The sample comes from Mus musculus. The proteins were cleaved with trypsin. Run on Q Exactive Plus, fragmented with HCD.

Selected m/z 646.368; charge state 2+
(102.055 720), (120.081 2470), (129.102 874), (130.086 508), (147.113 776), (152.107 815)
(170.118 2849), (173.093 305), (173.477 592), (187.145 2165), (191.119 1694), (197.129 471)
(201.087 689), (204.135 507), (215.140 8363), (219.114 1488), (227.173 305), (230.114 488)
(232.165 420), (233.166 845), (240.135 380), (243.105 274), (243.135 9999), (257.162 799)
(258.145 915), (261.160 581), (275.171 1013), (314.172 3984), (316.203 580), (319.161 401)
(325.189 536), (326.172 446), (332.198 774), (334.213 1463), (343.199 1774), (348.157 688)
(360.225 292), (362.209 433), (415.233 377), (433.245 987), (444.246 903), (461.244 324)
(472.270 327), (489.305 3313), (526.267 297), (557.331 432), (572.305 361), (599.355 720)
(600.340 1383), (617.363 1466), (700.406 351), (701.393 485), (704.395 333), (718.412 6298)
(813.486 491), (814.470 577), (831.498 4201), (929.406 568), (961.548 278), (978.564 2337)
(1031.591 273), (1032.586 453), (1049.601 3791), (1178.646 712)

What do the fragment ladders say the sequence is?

In neutral form, the 2+ precursor at m/z 646.368 has a mass of 1290.721 Da.

y ions in order from the C-terminus, measured from water plus a proton (19.018):
y1 147.113: +128.095 = K
y2 275.171: +128.058 = Q
y(n) 489.305: +214.134 = a gap that fits L/I + T (order open)
y(n) 617.363: +128.058 = Q
y(n) 718.412: +101.049 = T
y(n) 831.498: +113.086 = L/I
y(n) 978.564: +147.066 = F
y(n) 1049.601: +71.037 = A
y(n) 1178.646: +129.045 = E
Last y ion to whole peptide (MH+): 113.08 = L/I

For the b series, read from the N-terminus and start from a proton (1.007):
b2 243.135: +242.128 = a gap that fits E + L/I, or K + N (order open)
b3 314.172: +71.037 = A
b4 461.244: +147.072 = F

Together the steps give LEAFLTQ<214.134>QK, with each open stretch written as its mass. I and L are not distinguished.

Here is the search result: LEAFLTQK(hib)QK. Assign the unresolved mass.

214.134 = K(hib) (calculated 214.132)
Total: 1290.718 Da calculated, 1290.721 Da from the precursor.

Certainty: very likely, 90%
Peak assignments: E immonium at 102.055 | F immonium at 120.081 | y1-H2O at 129.102 | y1-NH3 at 130.086 | y1 at 147.113 | EA-CO internal at 173.093 | AF-CO internal at 191.119 | EA internal at 201.087 | a2 at 215.140 | AF internal at 219.114 | TQ internal at 230.114 | FL-CO internal at 233.166 | b2 at 243.135 | y2-H2O at 257.162 | y2-NH3 at 258.145 | FL internal at 261.160 | y2 at 275.171 | b3 at 314.172 | AFL internal at 332.198 | QK(hib) internal at 343.199 | EAF internal at 348.157 | FLT internal at 362.209 | a4 at 433.245 | TQK(hib) internal at 444.246 | b4 at 461.244 | y3 at 489.305 | LTQK(hib) internal at 557.331 | TQK(hib)Q internal at 572.305 | y4-H2O at 599.355 | y4-NH3 at 600.340 | y4 at 617.363 | y5-H2O at 700.406 | y5 at 718.412 | y6-H2O at 813.486 | y6-NH3 at 814.470 | y6 at 831.498 | y7 at 978.564 | y8-H2O at 1031.591 | y8 at 1049.601 | y9 at 1178.646